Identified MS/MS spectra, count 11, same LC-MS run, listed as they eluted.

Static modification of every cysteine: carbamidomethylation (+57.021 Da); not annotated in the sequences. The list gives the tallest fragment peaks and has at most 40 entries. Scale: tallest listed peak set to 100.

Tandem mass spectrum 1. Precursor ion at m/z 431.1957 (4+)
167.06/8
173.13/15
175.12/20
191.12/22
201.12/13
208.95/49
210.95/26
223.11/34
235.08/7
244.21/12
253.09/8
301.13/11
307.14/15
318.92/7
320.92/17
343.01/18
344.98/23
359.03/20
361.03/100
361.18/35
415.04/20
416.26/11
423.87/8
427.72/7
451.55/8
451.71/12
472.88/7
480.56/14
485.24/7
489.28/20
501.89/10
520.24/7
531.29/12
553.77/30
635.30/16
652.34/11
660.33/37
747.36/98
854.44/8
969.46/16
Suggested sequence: FASM(+15.99)YHDTTYKGER
How sure: very strong, 99%
Could also be: nothing close
PTMs: oxidation on M4; From protein: TLDc domain-containing protein (EHI_161900, C4M6N3); Species: Entamoeba histolytica
Peak annotations:
- 175.12: y1
- 191.12: a2
- 361.18: y3
- 423.87: y10+++
- 427.72: y7++
- 472.88: y11+++
- 485.24: y8++
- 489.28: y4
- 501.89: y12+++
- 553.77: y9++
- 635.30: y10++
- 652.34: y5
- 854.44: y7
- 969.46: y8

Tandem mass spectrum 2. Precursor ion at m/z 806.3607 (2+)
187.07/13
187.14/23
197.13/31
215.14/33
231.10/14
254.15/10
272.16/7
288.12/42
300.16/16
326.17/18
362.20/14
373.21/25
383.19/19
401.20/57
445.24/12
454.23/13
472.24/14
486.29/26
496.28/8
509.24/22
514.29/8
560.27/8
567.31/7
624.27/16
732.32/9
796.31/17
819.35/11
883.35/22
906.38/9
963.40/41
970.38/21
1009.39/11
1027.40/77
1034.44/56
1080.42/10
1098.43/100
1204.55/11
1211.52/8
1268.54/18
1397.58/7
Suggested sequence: ITEGIAGSSGDDM(+15.99)GTGK
How sure: very strong, 99%
Could also be: nothing close
PTMs: oxidation on M13; From protein: Myosin heavy chain (EHI_110180, C4LU72); Species: Entamoeba histolytica
Peak annotations:
- 187.07: internal-EG
- 187.14: a2
- 197.13: b2-H2O
- 215.14: b2
- 231.10: internal-TE
- 288.12: internal-TEG
- 300.16: internal-EGI
- 326.17: b3-H2O
- 362.20: y4
- 373.21: a4
- 383.19: b4-H2O
- 401.20: b4
- 445.24: y5-CH4SO
- 486.29: a5
- 496.28: b5-H2O
- 509.24: y5
- 514.29: b5
- 560.27: y6-CH4SO
- 567.31: b6-H2O
- 624.27: y6
- 732.32: y8-CH4SO
- 796.31: y8
- 819.35: y9-CH4SO
- 883.35: y9
- 906.38: y10-CH4SO
- 963.40: y11-CH4SO
- 970.38: y10
- 1009.39: y11-H2O
- 1027.40: y11
- 1034.44: y12-CH4SO
- 1080.42: y12-H2O
- 1098.43: y12
- 1204.55: y14-CH4SO
- 1211.52: y13
- 1268.54: y14
- 1397.58: y15

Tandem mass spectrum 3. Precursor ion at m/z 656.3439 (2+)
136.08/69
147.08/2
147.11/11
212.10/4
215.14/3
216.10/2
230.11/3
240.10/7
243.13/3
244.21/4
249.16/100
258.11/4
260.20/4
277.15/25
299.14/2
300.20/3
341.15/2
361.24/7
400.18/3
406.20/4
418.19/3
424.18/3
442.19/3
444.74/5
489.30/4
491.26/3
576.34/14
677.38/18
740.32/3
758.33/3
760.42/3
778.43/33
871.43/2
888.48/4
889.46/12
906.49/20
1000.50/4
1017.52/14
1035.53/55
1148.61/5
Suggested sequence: YIEQTTSQTIK
How sure: very strong, 99%
Could also be: nothing close
PTMs: none; From protein: VWFA domain-containing protein (EHI_001100, C4M1J0); Species: Entamoeba histolytica
Peak annotations:
- 136.08: imm Y
- 147.11: y1
- 212.10: internal-QT-H2O
- 215.14: internal-TI
- 216.10: internal-SQ
- 230.11: internal-QT
- 240.10: internal-EQ-H2O
- 243.13: internal-IE
- 249.16: a2
- 258.11: internal-EQ
- 260.20: y2
- 277.15: b2
- 361.24: y3
- 406.20: b3
- 418.19: internal-QTTS
- 444.74: y8-H2O++
- 489.30: y4
- 576.34: y5
- 677.38: y6
- 760.42: y7-H2O
- 778.43: y7
- 888.48: y8-H2O
- 889.46: y8-NH3
- 906.49: y8
- 1017.52: y9-H2O
- 1035.53: y9
- 1148.61: y10

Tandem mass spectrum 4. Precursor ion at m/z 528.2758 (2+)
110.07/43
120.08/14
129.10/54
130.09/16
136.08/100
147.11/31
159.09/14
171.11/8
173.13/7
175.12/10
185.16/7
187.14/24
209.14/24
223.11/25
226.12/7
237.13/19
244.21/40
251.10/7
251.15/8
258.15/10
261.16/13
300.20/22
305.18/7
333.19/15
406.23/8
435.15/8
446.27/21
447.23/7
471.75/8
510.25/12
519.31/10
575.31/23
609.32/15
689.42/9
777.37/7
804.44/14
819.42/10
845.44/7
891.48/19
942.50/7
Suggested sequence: HVCIVWNK
How sure: strong, 95%
Could also be: nothing close
PTMs: only the fixed ones
Peak annotations:
- 110.07: imm H
- 129.10: y1-H2O
- 130.09: y1-NH3
- 147.11: y1
- 159.09: imm W
- 209.14: a2
- 237.13: b2
- 261.16: y2
- 447.23: y3
- 510.25: b4
- 609.32: b5
- 819.42: y6

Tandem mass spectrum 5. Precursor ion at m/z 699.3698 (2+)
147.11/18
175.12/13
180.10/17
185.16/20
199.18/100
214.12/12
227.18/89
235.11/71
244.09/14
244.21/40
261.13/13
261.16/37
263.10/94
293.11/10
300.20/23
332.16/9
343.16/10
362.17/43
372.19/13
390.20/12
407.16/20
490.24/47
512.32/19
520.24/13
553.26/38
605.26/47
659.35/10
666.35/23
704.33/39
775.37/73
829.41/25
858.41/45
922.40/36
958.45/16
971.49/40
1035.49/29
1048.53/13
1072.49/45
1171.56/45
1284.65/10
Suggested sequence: ILVNEYLYENK
How sure: very strong, 99%
Could also be: nothing close
PTMs: none; From protein: Histidine acid phosphatase family protein (EHI_039860, C4MA90); Species: Entamoeba histolytica
Peak annotations:
- 147.11: y1
- 199.18: a2
- 227.18: b2
- 261.16: y2
- 343.16: internal-VNE
- 372.19: y3-H2O
- 390.20: y3
- 407.16: internal-NEY
- 520.24: internal-NEYL
- 553.26: y4
- 666.35: y5
- 829.41: y6
- 958.45: y7
- 1072.49: y8
- 1171.56: y9
- 1284.65: y10
Likely also present: DFVLM(+15.99)AVDGNSGR (2+), giving y1 175.12, b2 263.10, b3 362.17, y5 490.24, y6 605.26, y7 704.33, y8 775.37, y9 922.40, y10 1035.49

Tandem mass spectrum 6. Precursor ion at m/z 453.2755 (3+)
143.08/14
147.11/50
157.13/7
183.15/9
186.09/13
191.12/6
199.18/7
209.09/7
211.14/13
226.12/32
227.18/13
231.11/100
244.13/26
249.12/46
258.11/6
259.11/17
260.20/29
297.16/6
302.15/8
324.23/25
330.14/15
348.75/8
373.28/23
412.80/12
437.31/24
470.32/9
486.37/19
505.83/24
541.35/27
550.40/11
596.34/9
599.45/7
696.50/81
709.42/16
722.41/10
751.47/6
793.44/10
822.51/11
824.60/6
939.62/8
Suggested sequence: EFAADKPIILLK
How sure: very strong, 99%
Could also be: nothing close
PTMs: none; From protein: Acetyl-CoA synthetase, putative (EHI_178960, C4LUV9); Species: Entamoeba histolytica
Peak annotations:
- 143.08: internal-AA
- 147.11: y1
- 183.15: internal-PI-CO
- 199.18: internal-II-CO
- 211.14: internal-PI
- 227.18: internal-II
- 244.13: internal-DK
- 249.12: a2
- 258.11: internal-AAD
- 259.11: b2-H2O
- 260.20: y2
- 324.23: internal-PII
- 330.14: b3-H2O
- 348.75: y6++
- 373.28: y3
- 412.80: y7++
- 437.31: internal-PIIL
- 470.32: y8++
- 486.37: y4
- 505.83: y9++
- 541.35: y10++
- 550.40: internal-PIILL
- 599.45: y5
- 696.50: y6
- 824.60: y7
- 939.62: y8

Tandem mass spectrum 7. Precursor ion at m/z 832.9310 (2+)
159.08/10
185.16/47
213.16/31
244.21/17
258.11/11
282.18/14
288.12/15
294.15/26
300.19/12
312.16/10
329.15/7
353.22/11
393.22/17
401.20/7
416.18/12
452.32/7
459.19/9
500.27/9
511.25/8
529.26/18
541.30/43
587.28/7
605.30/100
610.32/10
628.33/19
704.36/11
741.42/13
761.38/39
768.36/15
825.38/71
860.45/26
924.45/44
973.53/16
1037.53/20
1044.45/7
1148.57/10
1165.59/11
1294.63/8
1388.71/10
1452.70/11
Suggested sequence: VLSAEQLVGYPDVM(+15.99)K
How sure: very strong, 99%
Could also be: nothing close
PTMs: oxidation on M14; From protein: Vesicle-fusing ATPase (EHI_004640, C4LYS4); Species: Entamoeba histolytica
Peak annotations:
- 159.08: internal-SA
- 185.16: a2
- 213.16: b2
- 258.11: internal-EQ
- 282.18: b3-H2O
- 288.12: internal-SAE
- 294.15: y2
- 300.19: b3
- 312.16: internal-PDV
- 329.15: internal-AEQ
- 353.22: b4-H2O
- 393.22: y3
- 401.20: internal-LSAE
- 416.18: internal-SAEQ
- 459.19: internal-PDVM(+15.99)
- 500.27: b5
- 541.30: y5-CH4SO
- 587.28: y5-H2O
- 605.30: y5
- 610.32: b6-H2O
- 628.33: b6
- 704.36: y6-CH4SO
- 741.42: b7
- 761.38: y7-CH4SO
- 768.36: y6
- 825.38: y7
- 860.45: y8-CH4SO
- 924.45: y8
- 973.53: y9-CH4SO
- 1037.53: y9
- 1148.57: y10-NH3
- 1165.59: y10
- 1294.63: y11
- 1388.71: y13-CH4SO
- 1452.70: y13

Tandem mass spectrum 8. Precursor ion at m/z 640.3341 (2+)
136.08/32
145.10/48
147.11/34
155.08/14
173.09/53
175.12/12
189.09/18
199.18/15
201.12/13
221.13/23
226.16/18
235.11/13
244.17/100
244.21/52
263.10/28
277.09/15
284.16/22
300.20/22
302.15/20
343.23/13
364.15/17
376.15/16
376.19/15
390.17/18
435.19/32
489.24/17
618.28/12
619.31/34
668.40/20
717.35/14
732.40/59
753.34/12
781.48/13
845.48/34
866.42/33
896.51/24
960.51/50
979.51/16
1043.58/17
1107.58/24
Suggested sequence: ATFDIIM(+15.99)EVPK
How sure: very strong, 99%
Could also be: nothing close
PTMs: oxidation on M7; From protein: Aminopeptidase (EHI_008380, C4M0L4); Species: Entamoeba histolytica
Peak annotations:
- 145.10: a2
- 147.11: y1
- 155.08: b2-H2O
- 173.09: b2
- 226.16: y2-H2O
- 235.11: internal-FD-CO
- 244.17: y2
- 263.10: internal-FD
- 277.09: internal-M(+15.99)E
- 302.15: b3-H2O
- 343.23: y3
- 364.15: internal-TFD
- 376.15: internal-M(+15.99)EV
- 376.19: internal-FDI
- 390.17: internal-IM(+15.99)E
- 435.19: b4
- 489.24: internal-DIIM(+15.99)
- 619.31: y5
- 668.40: y6-CH4SO
- 732.40: y6
- 781.48: y7-CH4SO
- 845.48: y7
- 896.51: y8-CH4SO
- 960.51: y8
- 1043.58: y9-CH4SO
- 1107.58: y9

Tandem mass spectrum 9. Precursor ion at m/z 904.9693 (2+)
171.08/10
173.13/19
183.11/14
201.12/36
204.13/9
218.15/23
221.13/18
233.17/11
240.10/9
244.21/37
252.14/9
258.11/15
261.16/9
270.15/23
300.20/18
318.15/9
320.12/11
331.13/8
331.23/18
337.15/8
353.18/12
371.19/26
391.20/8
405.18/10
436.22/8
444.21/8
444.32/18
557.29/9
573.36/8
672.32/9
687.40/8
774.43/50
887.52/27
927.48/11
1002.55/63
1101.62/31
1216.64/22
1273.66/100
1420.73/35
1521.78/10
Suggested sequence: LSSTFGDVDISNELLAK
How sure: very strong, 99%
Could also be: nothing close
PTMs: none; From protein: MIF4G domain-containing protein (EHI_143610, C4M807); Species: Entamoeba histolytica
Peak annotations:
- 173.13: a2
- 183.11: b2-H2O
- 201.12: b2
- 218.15: y2
- 270.15: b3-H2O
- 320.12: internal-FGD
- 331.13: internal-SNE
- 331.23: y3
- 371.19: b4-H2O
- 444.21: internal-ISNE
- 444.32: y4
- 573.36: y5
- 687.40: y6
- 774.43: y7
- 887.52: y8
- 1002.55: y9
- 1101.62: y10
- 1216.64: y11
- 1273.66: y12
- 1420.73: y13
- 1521.78: y14

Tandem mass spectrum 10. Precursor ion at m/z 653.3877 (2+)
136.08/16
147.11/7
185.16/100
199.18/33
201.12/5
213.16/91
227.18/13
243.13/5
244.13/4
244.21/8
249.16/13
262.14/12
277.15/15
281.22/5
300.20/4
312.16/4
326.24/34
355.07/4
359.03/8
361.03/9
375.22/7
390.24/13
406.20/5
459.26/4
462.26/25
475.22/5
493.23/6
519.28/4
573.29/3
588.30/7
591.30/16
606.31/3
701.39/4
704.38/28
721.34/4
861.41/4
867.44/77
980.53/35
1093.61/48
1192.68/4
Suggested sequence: LVLIYLESIDK
How sure: very strong, 99%
Could also be: nothing close
PTMs: none; From protein: Coatomer subunit beta (EHI_088220, A0A8U0WPB4); Species: Entamoeba histolytica
Peak annotations:
- 136.08: imm Y
- 147.11: y1
- 185.16: a2
- 199.18: internal-LI-CO
- 201.12: internal-SI
- 213.16: b2
- 227.18: internal-LI
- 243.13: internal-LE
- 244.13: y2-H2O
- 249.16: internal-IY-CO
- 262.14: y2
- 277.15: internal-IY
- 326.24: b3
- 375.22: y3
- 390.24: internal-LIY
- 406.20: internal-YLE
- 462.26: y4
- 493.23: internal-YLES
- 519.28: internal-IYLE
- 573.29: y5-H2O
- 591.30: y5
- 704.38: y6
- 867.44: y7
- 980.53: y8
- 1093.61: y9
- 1192.68: y10

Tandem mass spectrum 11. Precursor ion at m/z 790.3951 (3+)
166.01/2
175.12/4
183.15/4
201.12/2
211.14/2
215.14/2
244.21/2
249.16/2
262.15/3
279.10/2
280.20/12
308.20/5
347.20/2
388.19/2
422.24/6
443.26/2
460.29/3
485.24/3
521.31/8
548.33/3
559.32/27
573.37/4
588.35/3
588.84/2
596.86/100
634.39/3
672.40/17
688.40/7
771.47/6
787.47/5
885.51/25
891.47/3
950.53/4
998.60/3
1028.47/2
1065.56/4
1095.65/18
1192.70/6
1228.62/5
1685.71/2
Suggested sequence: ITGFQSGSSYLYDYVDLITAR
How sure: strong, 90%
Could also be: nothing close
PTMs: none; From protein: Histidine acid phosphatase family protein (EHI_039860, C4MA90); Species: Entamoeba histolytica
Peak annotations:
- 175.12: y1
- 215.14: b2
- 347.20: y3
- 443.26: y4-NH3
- 460.29: y4
- 573.37: y5
- 688.40: y6
- 787.47: y7
- 950.53: y8
- 1028.47: b10
- 1065.56: y9
- 1228.62: y10

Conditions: The sample was sourced from Entamoeba histolytica HM-1:IMSS. Experimental condition: strain: HM-1:IMSS; material: trophozoites; genotype: HA-EhRacM overexpression; treatment: DSP crosslinking; medium: BIS medium; extract: anti-HA co-immunoprecipitation eluate. The protease used was trypsin. Measurements were performed with Orbitrap Fusion Lumos as the instrument.